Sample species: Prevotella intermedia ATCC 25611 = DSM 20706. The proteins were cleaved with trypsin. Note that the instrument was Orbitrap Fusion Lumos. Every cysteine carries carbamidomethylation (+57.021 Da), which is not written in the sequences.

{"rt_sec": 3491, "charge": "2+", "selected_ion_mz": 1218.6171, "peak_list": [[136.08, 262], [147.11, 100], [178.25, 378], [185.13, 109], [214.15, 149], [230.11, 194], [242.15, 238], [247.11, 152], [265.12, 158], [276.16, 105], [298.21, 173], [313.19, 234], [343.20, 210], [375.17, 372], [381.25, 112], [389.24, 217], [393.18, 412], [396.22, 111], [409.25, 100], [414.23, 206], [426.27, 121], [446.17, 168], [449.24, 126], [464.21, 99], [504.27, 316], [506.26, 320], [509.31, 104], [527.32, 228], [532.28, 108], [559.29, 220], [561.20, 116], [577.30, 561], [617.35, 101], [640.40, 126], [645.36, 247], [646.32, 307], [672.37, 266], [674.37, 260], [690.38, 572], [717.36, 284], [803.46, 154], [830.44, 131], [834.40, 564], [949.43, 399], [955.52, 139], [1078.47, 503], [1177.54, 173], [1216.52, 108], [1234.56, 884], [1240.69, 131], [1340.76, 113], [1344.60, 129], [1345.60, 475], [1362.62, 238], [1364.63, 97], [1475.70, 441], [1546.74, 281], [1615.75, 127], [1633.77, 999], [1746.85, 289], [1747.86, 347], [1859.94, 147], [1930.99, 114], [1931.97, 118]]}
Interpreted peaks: 136.08: immonium Y | 147.11: y1 | 185.13: int LA | 214.15: int QL-CO | 230.11: int TQ | 242.15: int QL | 247.11: b2-H2O | 265.12: b2 | 276.16: y2 | 298.21: int LAL | 313.19: int QLA | 343.20: int TQL | 375.17: b3-H2O | 389.24: y3 | 393.18: b3 | 414.23: int TQLA | 426.27: int QLAL | 446.17: int DCGI | 504.27: y4 | 506.26: b4 | 559.29: b5-H2O | 577.30: b5 | 617.35: y5 | 672.37: b6-H2O | 674.37: y6 | 690.38: b6 | 803.46: b7 | 834.40: y7 | 949.43: y8 | 1078.47: y9 | 1177.54: y10 | 1234.56: y11 | 1340.76: b13-H2O | 1344.60: y12-H2O | 1345.60: y12-NH3 | 1362.62: y12 | 1475.70: y13 | 1546.74: y14 | 1615.75: y15-H2O | 1633.77: y15 | 1746.85: y16 | 1747.86: y16 isotope | 1859.94: y17 | 1930.99: y18
Sequence: YTQLALISAIQGVEDCGIDLEK, probability 0.99
Mods: only the fixed ones
Chemical formula: C106H174N26O37S
Intensity explained: 80%
Bond coverage: 20 of 21